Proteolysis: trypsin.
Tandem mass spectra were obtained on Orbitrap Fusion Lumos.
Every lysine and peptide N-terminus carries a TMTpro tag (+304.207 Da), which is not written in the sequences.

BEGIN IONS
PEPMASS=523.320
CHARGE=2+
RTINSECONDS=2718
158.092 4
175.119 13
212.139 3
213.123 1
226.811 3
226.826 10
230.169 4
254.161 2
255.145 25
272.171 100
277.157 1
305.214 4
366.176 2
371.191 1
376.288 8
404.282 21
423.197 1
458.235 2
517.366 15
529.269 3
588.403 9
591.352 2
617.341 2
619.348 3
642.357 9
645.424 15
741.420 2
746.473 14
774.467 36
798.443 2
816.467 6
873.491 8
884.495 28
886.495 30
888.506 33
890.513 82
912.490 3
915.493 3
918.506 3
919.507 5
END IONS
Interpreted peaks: 175.119 y1 +R; 272.171 y2 +P; 458.235 y4 +GE; 529.269 y5 +A; 642.357 y6 +L; 404.282 b1 +V; 517.366 b2 +L; 588.403 b3 +A; 645.424 b4 +G; 774.467 b5 +E; 158.092 y1-NH3; 254.161 y2-H2O; 255.145 y2-NH3; 376.288 a1; 746.473 a5; 371.191 int(LAGE); 305.214 intact tag
Best match: VLAGEPR, probable, 95%
Modified residues: only the fixed ones
Intensity explained: 54%
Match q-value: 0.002